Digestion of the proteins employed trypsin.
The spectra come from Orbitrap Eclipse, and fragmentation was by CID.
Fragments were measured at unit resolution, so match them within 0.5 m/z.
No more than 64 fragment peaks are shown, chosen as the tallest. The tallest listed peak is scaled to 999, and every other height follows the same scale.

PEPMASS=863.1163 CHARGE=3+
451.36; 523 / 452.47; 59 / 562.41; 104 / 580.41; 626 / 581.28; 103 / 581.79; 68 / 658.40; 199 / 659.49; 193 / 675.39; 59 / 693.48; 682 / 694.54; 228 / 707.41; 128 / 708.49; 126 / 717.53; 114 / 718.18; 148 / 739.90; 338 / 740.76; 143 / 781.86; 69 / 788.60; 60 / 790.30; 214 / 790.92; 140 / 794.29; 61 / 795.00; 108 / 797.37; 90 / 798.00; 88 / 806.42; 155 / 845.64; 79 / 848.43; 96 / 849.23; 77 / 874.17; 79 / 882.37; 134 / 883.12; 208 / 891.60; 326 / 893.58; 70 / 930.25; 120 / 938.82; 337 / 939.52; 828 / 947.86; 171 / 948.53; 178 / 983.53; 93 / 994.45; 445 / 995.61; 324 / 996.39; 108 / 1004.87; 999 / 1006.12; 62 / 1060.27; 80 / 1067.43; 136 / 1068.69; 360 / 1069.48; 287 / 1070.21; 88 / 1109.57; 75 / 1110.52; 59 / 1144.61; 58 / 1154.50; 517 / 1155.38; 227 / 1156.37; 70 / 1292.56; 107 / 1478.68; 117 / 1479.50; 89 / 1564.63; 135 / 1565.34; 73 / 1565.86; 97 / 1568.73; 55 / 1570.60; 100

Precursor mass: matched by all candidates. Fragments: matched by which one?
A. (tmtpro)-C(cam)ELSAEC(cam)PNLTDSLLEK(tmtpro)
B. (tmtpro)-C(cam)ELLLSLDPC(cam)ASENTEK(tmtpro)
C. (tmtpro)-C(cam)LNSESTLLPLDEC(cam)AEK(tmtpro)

Best fit: A
The matched b and y ions number 13 for A, 4 for B and 5 for C.

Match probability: 99%
Marked peaks: 451.36 [y1] | 580.41 [y2] | 693.48 [y3] | 806.42 [y4] | 893.58 [y5] | 1109.57 [y7] | 717.53 [y10++] | 797.37 [y11++] | 707.41 [b3] | 794.29 [b4] | 994.45 [b6] | 1154.50 [b7] | 1478.68 [b10] | 739.90 [b10++] | 790.30 [b11++] | 891.60 [b13++] | 947.86 [b14++] | 1004.87 [b15++] | 562.41 [y2-H2O] | 675.39 [y3-H2O] | 882.37 [b13-H2O++] | 938.82 [b14-H2O++] | 1060.27 [b16-H2O++] | 452.47 [y1 isotope] | 581.28 [y2 isotope] | 694.54 [y3 isotope] | 995.61 [b6 isotope] | 1110.52 [y7 isotope] | 1155.38 [b7 isotope] | 1479.50 [b10 isotope]